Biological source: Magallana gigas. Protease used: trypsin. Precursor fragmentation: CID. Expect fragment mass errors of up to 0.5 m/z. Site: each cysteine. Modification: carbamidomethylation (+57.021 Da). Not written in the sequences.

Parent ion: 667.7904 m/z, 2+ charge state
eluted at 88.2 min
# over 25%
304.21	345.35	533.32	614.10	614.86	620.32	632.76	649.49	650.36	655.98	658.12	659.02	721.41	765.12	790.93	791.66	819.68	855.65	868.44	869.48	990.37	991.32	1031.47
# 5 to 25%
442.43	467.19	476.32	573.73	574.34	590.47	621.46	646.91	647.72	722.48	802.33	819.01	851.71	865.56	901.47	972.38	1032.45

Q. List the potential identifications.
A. DGMYFTSGMPTK
Confidence in the match: 0.99

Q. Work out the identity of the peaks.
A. 345.35 y3 | 476.32 y4 | 533.32 y5 | 620.32 y6 | 721.41 y7 | 868.44 y8 | 1031.47 y9 | 304.21 b3 | 467.19 b4 | 614.10 b5 | 802.33 b7 | 990.37 b9 | 972.38 b9-H2O | 659.02 p-H2O++ | 621.46 y6 isotope | 722.48 y7 isotope | 869.48 y8 isotope | 991.32 b9 isotope | 1032.45 y9 isotope

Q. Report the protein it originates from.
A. SEA domain-containing protein (CGI_10026807, K1QCS2), residues 170 to 181.